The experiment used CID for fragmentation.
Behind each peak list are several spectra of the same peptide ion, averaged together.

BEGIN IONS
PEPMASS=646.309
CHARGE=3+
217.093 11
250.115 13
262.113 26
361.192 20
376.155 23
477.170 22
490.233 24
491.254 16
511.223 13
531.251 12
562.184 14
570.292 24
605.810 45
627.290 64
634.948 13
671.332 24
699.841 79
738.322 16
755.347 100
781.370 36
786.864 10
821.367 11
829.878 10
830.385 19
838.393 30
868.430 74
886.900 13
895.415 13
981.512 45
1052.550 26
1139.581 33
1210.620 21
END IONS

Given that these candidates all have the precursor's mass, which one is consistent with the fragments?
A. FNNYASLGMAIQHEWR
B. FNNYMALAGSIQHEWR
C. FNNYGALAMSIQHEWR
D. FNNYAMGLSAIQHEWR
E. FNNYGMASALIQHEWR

Candidate E, FNNYGMASALIQHEWR.

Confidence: high, 99%
Labelled peaks:
361.19,y2
490.23,y3
627.29,y4
755.35,y5
868.43,y6
981.51,y7
491.25,y7++
1052.55,y8
1139.58,y9
570.29,y9++
1210.62,y10
605.81,y10++
671.33,y11++
699.84,y12++
781.37,y13++
838.39,y14++
895.42,y15++
262.11,b2
376.16,b3
738.32,y5-NH3
829.88,y14-NH3++
886.90,y15-NH3++
830.39,y14-NH3++ isotope